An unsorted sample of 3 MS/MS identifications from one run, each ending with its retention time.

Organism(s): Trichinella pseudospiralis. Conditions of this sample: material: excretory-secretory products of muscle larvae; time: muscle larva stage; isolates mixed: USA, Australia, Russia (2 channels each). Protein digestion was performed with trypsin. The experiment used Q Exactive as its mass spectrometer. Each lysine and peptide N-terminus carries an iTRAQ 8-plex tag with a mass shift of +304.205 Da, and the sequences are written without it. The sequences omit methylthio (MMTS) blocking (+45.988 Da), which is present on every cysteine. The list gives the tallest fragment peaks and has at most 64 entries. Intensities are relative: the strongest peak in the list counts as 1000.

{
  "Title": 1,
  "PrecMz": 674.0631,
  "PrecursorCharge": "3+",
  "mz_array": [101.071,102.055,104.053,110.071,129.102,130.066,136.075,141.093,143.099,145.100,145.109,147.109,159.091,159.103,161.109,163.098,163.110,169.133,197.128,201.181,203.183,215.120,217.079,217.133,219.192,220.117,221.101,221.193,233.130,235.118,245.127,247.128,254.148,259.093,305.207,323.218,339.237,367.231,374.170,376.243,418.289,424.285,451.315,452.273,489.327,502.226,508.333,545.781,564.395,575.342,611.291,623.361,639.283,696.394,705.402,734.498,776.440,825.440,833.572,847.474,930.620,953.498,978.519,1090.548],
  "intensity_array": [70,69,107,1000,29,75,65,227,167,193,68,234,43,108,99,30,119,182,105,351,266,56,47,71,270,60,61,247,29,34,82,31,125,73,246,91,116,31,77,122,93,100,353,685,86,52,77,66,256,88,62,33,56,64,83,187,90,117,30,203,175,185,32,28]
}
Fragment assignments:
451.315  y1
564.395  y2
339.237  y3^2
734.498  y4
833.572  y5
930.620  y6
452.273  b1
696.394  b3
825.440  b4
953.498  b5
1090.548  b6
545.781  b6^2
776.440  b11-H2O^2
424.285  a1
254.148  PVG internal
367.231  PVGI internal
374.170  PFE internal
502.226  PFEQ internal
639.283  PFEQH internal
101.071  immonium Q
102.055  immonium E
110.071  immonium H
Candidate peptides:
#1 FPFEQHPVGILK - 99%
Recorded at 50.7 min

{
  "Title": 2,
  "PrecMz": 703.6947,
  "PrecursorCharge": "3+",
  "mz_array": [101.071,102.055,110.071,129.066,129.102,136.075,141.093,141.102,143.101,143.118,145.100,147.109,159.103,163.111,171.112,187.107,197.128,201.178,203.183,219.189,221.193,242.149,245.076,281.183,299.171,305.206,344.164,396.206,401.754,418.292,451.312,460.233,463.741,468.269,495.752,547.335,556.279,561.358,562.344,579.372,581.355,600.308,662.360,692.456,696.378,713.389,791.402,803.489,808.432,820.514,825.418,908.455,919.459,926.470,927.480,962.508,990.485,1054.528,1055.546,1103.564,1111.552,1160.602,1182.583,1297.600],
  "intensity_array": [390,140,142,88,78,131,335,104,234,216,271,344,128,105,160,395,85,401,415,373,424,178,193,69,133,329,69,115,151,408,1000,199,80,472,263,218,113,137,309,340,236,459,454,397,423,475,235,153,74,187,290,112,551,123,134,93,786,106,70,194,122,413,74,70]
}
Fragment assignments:
451.312  y1
600.308  y2
713.389  y3
927.480  y5
1055.546  y7
468.269  b1
581.355  b2
696.378  b3
825.418  b4
926.470  b5
1054.528  b6
1111.552  b7
1182.583  b8
1297.600  b9
908.455  b5-H2O
101.071  immonium Q
102.055  immonium E
136.075  immonium Y
Candidate peptides:
#1 YLDETQGAN[Deamidated]VICK - 98%
Recorded at 48.5 min

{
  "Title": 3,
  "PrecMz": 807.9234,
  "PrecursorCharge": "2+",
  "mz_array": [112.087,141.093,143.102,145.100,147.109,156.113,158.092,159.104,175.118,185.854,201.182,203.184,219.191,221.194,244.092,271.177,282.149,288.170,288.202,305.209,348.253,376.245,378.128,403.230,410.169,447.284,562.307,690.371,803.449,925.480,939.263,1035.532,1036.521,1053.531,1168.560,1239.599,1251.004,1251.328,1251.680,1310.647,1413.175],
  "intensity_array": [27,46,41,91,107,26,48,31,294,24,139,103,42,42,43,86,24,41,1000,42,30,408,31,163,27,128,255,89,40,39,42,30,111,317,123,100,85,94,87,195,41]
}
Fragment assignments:
175.118  y1
288.202  y2
403.230  y3
925.480  y7
1053.531  y8
1168.560  y9
1239.599  y10
376.245  b1
447.284  b2
562.307  b3
690.371  b4
803.449  b5
158.092  y1-NH3
271.177  y2-NH3
1035.532  y8-H2O
348.253  a1
244.092  N[Deamidated]Q internal
378.128  FDD internal
410.169  FFD internal
112.087  immonium R-NH3
305.209  cleaved tag
Candidate peptides:
#1 AAN[Deamidated]QIFFDDLR - 99%
Recorded at 51.9 min